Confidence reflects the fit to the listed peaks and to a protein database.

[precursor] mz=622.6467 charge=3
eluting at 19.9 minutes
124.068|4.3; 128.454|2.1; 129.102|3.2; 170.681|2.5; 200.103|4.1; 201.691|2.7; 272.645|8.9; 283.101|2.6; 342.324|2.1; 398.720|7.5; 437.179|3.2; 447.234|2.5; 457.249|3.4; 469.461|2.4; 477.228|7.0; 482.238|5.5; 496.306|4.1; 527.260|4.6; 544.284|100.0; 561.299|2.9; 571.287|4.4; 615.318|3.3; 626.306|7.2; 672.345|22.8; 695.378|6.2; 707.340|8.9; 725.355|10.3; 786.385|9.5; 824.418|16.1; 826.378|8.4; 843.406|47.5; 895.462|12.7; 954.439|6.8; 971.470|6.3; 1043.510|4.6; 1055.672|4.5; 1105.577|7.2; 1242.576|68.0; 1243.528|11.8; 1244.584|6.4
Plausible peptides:
* (+42.01)-SSHKGSVVAQGNGAPASNR 0.95
* SSHK(+42.01)GSVVAQGNGAPASNR 0.05
The peaks do not settle the modification site.
Modified residues: acetylation on the N-terminus
Elemental formula: C75H124N28O28
Theoretical neutral mass: 1864.9140 Da
Error: +2.3 ppm
Backbone bonds with an ion: 10 of 18
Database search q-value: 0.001
From protein: Adiponectin receptor protein 1 (ADIPOR1, Q96A54)
Location: 2-20
Protein's organism: Homo sapiens
Neutral mass: 1864.918 Da
What each peak is for the first candidate: 200.10 internal AQ, 272.65 y5(2+), 447.23 y4, 477.23 y10-H2O(2+), 482.24 b4, 527.26 y5-NH3, 544.28 y5, 571.29 y12(2+), 615.32 y6, 626.31 b13(2+), 672.35 y7, 707.34 b7-H2O, 725.36 b7, 786.39 y8, 824.42 b8, 826.38 y9-NH3, 843.41 y9, 895.46 b9, 954.44 y10-NH3, 971.47 y10

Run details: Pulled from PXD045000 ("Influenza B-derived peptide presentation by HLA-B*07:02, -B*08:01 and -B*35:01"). Taxonomy: Homo sapiens. The sample: strain: C1R.B*35:01; material: B-lymphoblastoid cells; genotype: transfected with HLA-B*35:01; treatment: uninfected; extract: HLA class I peptides immunopurified with W6/32 antibody; fraction: pool 5. The peptides were not produced by a protease digestion step. Data acquired on Q Exactive.